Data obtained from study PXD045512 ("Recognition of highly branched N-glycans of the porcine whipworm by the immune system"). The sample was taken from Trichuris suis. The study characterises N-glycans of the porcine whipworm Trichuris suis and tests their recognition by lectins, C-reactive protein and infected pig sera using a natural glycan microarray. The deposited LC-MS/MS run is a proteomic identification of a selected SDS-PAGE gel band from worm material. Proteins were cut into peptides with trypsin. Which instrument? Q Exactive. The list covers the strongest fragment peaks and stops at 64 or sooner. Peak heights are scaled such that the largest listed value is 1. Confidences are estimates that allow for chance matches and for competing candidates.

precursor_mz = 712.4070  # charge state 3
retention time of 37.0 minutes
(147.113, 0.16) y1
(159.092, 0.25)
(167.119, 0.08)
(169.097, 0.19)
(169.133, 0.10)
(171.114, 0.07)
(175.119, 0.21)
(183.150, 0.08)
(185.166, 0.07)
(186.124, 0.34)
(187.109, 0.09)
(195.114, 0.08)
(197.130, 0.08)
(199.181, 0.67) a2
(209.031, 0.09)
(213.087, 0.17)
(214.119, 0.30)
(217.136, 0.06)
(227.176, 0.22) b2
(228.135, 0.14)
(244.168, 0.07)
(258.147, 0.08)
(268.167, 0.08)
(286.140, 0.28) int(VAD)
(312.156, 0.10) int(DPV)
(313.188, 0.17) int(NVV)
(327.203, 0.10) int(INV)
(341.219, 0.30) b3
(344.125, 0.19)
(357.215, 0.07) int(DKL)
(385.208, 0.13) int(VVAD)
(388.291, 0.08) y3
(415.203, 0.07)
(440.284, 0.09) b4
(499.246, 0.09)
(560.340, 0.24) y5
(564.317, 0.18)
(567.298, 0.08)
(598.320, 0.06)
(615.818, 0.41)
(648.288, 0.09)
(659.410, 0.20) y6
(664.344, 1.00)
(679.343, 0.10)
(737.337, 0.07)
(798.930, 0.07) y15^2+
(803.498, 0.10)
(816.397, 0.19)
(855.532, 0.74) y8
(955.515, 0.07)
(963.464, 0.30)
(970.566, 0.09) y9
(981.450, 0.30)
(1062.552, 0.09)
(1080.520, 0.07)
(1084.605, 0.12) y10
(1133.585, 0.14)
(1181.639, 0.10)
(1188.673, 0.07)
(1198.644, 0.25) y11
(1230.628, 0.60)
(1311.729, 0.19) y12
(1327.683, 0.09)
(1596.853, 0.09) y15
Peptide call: LINVVADVINNDPVVGDKLK
Reliability: almost certain
Molecular formula: C95H163N25O30; Theoretical neutral mass: 2134.1998 Da; Error: -0.3 ppm; Bond coverage: 13 of 19; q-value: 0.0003; Neutral mass: 2134.199 Da; Residues whose order the peaks leave open: A6-V8, P13-V14, G16-D17, K18-L19